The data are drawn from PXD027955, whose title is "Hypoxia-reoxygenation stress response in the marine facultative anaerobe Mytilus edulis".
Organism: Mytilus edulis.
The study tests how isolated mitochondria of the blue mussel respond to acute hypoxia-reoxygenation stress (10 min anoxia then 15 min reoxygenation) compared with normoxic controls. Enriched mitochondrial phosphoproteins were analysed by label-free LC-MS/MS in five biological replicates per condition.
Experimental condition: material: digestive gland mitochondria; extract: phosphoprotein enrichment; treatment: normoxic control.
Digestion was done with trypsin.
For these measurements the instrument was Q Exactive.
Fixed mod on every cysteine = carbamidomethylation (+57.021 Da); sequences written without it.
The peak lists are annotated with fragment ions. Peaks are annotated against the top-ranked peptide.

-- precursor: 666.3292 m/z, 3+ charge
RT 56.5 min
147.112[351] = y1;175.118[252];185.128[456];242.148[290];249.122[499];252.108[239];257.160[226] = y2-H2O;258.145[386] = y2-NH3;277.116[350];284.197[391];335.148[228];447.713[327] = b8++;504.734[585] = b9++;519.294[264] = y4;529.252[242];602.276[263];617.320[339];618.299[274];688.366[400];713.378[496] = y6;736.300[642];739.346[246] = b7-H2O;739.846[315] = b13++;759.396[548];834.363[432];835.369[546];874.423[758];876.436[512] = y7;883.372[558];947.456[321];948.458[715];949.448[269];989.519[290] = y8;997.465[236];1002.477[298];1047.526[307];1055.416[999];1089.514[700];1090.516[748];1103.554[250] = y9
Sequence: ASFNHTVHNLYGHMLQK
Estimated probability: 90%
Modifications: none
Molecular formula: C89H133N27O24S
Theoretical neutral mass: 1995.9737 Da
Mass error: -4.0 ppm
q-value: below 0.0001
Protein match: NDRG1 (MEDL_17547, A0A8S3R4N5)
Residues: 244-260
Organism: Mytilus edulis